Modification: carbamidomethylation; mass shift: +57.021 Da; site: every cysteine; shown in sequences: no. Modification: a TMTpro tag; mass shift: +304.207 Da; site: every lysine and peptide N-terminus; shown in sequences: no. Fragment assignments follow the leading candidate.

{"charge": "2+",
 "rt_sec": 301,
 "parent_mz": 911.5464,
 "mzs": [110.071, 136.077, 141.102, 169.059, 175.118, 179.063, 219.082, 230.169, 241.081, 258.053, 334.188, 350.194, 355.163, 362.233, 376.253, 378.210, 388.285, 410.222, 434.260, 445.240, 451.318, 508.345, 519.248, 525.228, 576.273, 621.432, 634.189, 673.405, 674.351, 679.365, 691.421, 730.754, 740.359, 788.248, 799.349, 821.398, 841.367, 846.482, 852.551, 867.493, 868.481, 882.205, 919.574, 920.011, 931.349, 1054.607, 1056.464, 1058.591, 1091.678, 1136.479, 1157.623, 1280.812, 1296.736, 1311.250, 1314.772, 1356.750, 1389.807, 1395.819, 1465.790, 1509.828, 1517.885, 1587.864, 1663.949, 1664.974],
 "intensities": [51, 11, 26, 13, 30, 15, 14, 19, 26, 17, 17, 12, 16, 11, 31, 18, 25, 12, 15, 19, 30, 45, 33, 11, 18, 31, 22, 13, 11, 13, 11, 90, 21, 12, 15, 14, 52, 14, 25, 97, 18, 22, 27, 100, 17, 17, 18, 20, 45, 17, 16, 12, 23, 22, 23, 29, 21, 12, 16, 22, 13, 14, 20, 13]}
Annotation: 451.318 -> y1 +K; 508.345 -> y2 +G; 621.432 -> y3 +L; 852.551 -> b2 +DK; 1314.772 -> b6
Likeliest peptide: DKTTM[+15.9949]LGK - 40%; else KDDSFLGK - 15%
The fragments do not clearly separate these candidates.
Observed mass: 1821.078 Da

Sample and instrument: The sample was sourced from Homo sapiens. The sample: run type: fraction series; material: spinal cord tissue; extract: high-pH reversed-phase peptide fraction; fraction: 06. Protease for the digest: trypsin. Fragmentation: HCD; instrument: Orbitrap Astral.